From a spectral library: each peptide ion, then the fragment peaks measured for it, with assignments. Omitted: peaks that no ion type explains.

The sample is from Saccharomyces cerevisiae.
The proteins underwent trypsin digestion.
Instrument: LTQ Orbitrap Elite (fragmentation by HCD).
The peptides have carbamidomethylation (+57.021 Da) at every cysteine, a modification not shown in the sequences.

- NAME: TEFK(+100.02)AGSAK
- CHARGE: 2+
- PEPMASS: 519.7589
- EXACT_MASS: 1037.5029
#Peak m/z,RA,assignment
937.464,0.11,y(8)
808.421,1.00,y(7)
790.411,0.03,y(7)-H2O
661.352,0.28,y(6)
606.276,0.03,b(4)
510.755,0.09,p-H2O²⁺
469.236,0.02,y(8)²⁺
460.230,0.04,y(8)-H2O²⁺
447.226,0.02,internal-FK(+100.02)A
433.241,0.28,y(5)
404.714,0.31,y(7)²⁺
395.712,0.01,y(7)-H2O²⁺
378.166,0.04,b(3)
376.185,0.03,internal-FK(+100.02)
362.204,0.13,y(4)
305.184,0.02,y(3)
231.098,0.60,b(2)
218.150,0.03,y(2)
213.087,0.02,b(2)-H2O
203.103,0.50,a(2)
147.113,0.03,y(1)
130.087,0.01,y(1)-NH3
120.081,0.03,Imm-F
$$$$
Probability correct: 99%